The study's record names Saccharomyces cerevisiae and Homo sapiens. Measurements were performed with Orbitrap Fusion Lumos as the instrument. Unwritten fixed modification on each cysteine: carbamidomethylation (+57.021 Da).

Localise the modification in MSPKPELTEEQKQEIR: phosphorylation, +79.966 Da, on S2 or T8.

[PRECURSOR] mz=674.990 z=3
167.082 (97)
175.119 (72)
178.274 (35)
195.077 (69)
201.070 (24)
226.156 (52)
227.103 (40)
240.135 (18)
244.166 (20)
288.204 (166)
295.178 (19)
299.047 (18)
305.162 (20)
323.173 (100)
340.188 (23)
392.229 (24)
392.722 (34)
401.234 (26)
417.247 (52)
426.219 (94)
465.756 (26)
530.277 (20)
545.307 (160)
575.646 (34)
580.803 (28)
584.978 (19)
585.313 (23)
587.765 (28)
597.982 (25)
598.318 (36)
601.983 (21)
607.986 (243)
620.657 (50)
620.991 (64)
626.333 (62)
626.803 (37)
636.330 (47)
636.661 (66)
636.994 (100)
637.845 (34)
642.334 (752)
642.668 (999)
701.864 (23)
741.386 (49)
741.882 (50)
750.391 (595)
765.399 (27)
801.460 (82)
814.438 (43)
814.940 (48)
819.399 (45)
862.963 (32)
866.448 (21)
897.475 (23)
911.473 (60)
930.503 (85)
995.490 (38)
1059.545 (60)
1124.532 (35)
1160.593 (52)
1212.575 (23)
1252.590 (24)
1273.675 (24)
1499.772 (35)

The modified residue is S2: MS(ph)PKPELTEEQKQEIR. The ions y12++ at 750.391, y13++ at 814.438 and y9 at 1160.593 fit S2 and not T8.

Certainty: 99%
Peak labels: {"175.119": "y1", "201.070": "b2-H3PO4", "226.156": "internal-PK", "227.103": "internal-PE", "288.204": "y2", "299.047": "b2", "340.188": "internal-PEL", "392.229": "y6-H2O++", "392.722": "y6-NH3++", "401.234": "y6++", "417.247": "y3", "426.219": "b4-H3PO4", "465.756": "y7++", "530.277": "y8++", "545.307": "y4", "575.646": "y14+++", "580.803": "y9++", "626.803": "b11-H3PO4++", "642.334": "parent-H3PO4+++", "642.668": "parent-H3PO4+++ 13C", "701.864": "y11++", "741.386": "y12-H2O++", "741.882": "y12-NH3++", "750.391": "y12++", "765.399": "b7-H3PO4", "801.460": "y6", "814.438": "y13++", "814.940": "y13++ 13C", "819.399": "b14-H3PO4++", "862.963": "y14++", "866.448": "b8-H3PO4", "897.475": "y15-H3PO4++", "930.503": "y7", "995.490": "b9-H3PO4", "1059.545": "y8", "1124.532": "b10-H3PO4", "1160.593": "y9", "1252.590": "b11-H3PO4", "1273.675": "y10", "1499.772": "y12"}